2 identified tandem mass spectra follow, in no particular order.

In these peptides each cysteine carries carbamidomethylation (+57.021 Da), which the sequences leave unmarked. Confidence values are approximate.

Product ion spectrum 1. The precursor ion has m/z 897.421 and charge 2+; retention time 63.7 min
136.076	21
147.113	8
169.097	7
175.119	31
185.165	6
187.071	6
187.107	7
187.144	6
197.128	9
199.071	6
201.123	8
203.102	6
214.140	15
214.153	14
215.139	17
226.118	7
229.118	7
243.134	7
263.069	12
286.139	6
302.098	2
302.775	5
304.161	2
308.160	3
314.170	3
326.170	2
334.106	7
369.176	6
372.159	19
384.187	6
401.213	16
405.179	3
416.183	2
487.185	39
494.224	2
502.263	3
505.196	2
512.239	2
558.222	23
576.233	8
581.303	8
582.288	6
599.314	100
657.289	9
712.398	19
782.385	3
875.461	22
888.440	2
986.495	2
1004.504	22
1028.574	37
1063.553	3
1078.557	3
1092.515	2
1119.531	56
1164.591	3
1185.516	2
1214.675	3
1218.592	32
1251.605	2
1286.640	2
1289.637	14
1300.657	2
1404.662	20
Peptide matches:
  ELM(ox)DAVDEYIPTPER (firm)
Explained intensity: 73%
Bond coverage: 13 of 14
Peak identities: 136.076 Y immonium; 175.119 y1; 187.071 DA internal; 215.139 a2; 243.134 b2; 263.069 M(ox)D internal; 286.139 DAV internal; 304.161 y2; 326.170 b3-CH4SO; 334.106 M(ox)DA internal; 372.159 b3-H2O; 384.187 y3-NH3; 401.213 y3; 487.185 b4-H2O; 502.263 y4; 505.196 b4; 558.222 b5-H2O; 576.233 b5; 581.303 y5-H2O; 582.288 y5-NH3; 599.314 y5; 657.289 b6-H2O; 712.398 y6; 875.461 y7; 986.495 y8-H2O; 1004.504 y8; 1119.531 y9; 1218.592 y10; 1289.637 y11; 1404.662 y12

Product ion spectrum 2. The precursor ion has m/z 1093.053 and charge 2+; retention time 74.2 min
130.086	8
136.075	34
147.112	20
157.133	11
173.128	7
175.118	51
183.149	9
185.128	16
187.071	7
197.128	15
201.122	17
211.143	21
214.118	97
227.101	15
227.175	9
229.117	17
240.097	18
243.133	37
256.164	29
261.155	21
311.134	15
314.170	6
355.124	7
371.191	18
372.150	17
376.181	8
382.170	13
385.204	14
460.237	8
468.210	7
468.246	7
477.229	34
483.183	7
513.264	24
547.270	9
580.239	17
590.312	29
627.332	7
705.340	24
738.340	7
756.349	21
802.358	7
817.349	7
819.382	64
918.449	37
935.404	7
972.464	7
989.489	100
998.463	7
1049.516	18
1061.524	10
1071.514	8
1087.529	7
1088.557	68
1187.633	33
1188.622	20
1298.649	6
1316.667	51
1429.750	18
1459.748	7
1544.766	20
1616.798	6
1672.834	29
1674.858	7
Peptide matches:
  AALEQGADIEVVAVNDLTDNK (firm)
Explained intensity: 71%
Bond coverage: 17 of 20
Peak identities: 130.086 y1-NH3; 147.112 y1; 157.133 AL-CO internal; 185.128 AL internal; 187.071 AD internal; 201.122 DI-CO internal; 214.118 VN internal; 229.117 DI internal; 243.133 LE internal; 256.164 b3; 261.155 y2; 314.170 ALE internal; 371.191 LEQ internal; 372.150 QGAD internal; 376.181 y3; 385.204 b4; 477.229 y4; 513.264 b5; 590.312 y5; 705.340 y6; 738.340 b8-H2O; 756.349 b8; 802.358 y7-NH3; 819.382 y7; 918.449 y8; 972.464 y9-NH3; 989.489 y9; 1088.557 y10; 1187.633 y11; 1298.649 y12-H2O; 1316.667 y12; 1429.750 y13; 1544.766 y14; 1672.834 y16

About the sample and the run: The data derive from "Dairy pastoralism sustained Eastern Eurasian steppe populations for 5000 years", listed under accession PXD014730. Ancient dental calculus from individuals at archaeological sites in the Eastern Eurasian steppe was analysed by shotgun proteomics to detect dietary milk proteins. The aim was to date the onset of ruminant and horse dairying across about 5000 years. The sample: organism: Homo sapiens (ancient); material: dental calculus; extract: demineralized, SP3 protein extraction. Proteolysis: trypsin. Data were collected on Q Exactive.